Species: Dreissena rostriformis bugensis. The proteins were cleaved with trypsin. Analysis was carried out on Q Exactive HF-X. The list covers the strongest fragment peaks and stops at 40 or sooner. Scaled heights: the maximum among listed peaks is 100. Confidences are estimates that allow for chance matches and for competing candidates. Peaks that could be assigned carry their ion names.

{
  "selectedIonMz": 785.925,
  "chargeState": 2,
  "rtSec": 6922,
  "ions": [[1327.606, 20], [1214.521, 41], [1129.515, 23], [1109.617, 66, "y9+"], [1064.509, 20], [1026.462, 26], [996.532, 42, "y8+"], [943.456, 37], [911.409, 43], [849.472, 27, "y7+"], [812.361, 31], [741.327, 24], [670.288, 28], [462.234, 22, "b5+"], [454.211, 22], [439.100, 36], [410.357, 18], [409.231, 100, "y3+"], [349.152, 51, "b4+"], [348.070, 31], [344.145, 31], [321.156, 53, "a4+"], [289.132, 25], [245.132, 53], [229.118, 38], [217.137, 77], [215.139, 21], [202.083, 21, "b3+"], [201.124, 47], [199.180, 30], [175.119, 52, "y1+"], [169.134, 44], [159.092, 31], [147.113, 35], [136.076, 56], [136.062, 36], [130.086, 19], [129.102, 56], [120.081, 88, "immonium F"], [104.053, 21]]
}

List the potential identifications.
SGGFILFNNVIPHR - very high

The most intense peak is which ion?
Identity of m/z 409.231: y3+ - the last 3 residues (PHR), charge 1+.

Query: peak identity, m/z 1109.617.
You are looking at y9+ at m/z 1109.617, which corresponds to the last 9 residues (LFNNVIPHR), charge 1+.